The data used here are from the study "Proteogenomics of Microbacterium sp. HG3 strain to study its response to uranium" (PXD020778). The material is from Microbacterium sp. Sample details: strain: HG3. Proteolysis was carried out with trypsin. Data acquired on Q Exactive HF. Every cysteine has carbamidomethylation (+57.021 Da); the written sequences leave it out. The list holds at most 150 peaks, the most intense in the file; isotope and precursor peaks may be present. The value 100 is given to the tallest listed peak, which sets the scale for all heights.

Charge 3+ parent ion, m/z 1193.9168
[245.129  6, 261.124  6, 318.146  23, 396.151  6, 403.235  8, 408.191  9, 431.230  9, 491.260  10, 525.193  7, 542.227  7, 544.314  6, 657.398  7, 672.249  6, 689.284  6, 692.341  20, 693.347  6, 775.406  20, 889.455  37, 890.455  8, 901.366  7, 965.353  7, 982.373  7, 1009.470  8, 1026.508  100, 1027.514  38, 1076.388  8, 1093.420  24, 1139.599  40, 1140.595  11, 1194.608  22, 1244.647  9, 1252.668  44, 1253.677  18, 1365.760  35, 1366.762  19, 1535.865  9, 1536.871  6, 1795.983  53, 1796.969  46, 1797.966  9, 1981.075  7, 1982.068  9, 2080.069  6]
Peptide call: GTASNEEEM(ox)QPFYVNAPYGIILIHNGNLTNTR (0.90)
Theoretical neutral mass: 3578.7100 Da
Error: +5.2 ppm
Bonds covered: 13 of 31
Neutral mass: 3578.729 Da
Fragment assignments:
- y4, 491.260
- y7, 775.406
- y8, 889.455
- y9, 1026.508
- y10, 1139.599
- y11, 1252.668
- y12, 1365.760
- y14, 1535.865
- y16, 1795.983
- y18, 1981.075
- b7, 689.284
- b9, 965.353
- b10, 1093.420
- y9-NH3, 1009.470
- b6-H2O, 542.227
- b7-NH3, 672.249
- b10-NH3, 1076.388
- int(PF), 245.129
- int(PY), 261.124
- int(PYG), 318.146
- int(PFY), 408.191
- int(PYGI), 431.230
- int(PYGII), 544.314
- int(PYGIIL), 657.398
- int(PFYVNA), 692.341
- int(PFYVNA) isotope, 693.347
- y8 isotope, 890.455
- y9 isotope, 1027.514
- y10 isotope, 1140.595
- y11 isotope, 1253.677
- y12 isotope, 1366.762
- y14 isotope, 1536.871
- y18 isotope, 1982.068